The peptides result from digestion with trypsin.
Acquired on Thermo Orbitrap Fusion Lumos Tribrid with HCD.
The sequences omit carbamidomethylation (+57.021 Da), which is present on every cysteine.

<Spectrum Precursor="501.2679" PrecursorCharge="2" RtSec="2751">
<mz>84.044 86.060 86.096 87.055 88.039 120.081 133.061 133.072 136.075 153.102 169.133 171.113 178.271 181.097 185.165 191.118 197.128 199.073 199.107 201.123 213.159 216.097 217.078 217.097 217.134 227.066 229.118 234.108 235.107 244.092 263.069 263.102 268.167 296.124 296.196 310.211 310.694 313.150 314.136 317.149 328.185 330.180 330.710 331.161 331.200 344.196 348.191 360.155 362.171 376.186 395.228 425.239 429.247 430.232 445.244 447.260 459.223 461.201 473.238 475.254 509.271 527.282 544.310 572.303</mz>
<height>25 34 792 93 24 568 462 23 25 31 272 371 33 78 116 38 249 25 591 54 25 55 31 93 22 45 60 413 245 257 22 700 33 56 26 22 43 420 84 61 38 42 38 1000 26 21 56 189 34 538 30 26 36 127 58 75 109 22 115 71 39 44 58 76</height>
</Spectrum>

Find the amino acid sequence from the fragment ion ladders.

Given a precursor m/z of 501.2679 and a charge of 2+, the neutral mass equals 1000.521 Da.

From a start of water plus a proton (19.018), the y ions read from the C-terminal end:
y1 133.061: +114.043 = N
y2 234.108: +101.047 = T
y3 331.161: +97.053 = P
y4 430.232: +99.071 = V
y5 527.282: +97.050 = P
Taking the last y ion from MH+ leaves 474.25 = an unread stretch

With a proton (1.007) as the starting point, the b ladder from the N-terminus reads:
b2 263.102: +262.095 = maybe D + F, or M + M; order not shown
b3 376.186: +113.084 = L/I
b4 475.254: +99.068 = V
b5 572.303: +97.049 = P

What the steps support is <262.095>LVPVPTN; they leave the rest open. L = Leu or Ile.

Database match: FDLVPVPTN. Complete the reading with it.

FD accounts for the 262.095 gap (calc. 262.095).
The peptide's calculated mass is 1000.523 Da.

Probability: 99%
Fragment matches:
immonium L/I 86.096
immonium N 87.055
immonium D 88.039
immonium F 120.081
y1 133.061
VP-CO internal 169.133
PT-CO internal 171.113
PT-H2O internal 181.097
LV-CO internal 185.165
VP internal 197.128
PT internal 199.107
DL-CO internal 201.123
LV internal 213.159
y2-H2O 216.097
y2-NH3 217.078
DL internal 229.118
y2 234.108
a2 235.107
b2 263.102
VPV internal 296.196
LVP internal 310.211
y3-H2O 313.150
y3-NH3 314.136
DLV internal 328.185
y3 331.161
a3 348.191
b3 376.186
PVPT internal 395.228
DLVP internal 425.239
y4 430.232
a4 447.260
b4 475.254
y5-H2O 509.271
y5 527.282
a5 544.310
b5 572.303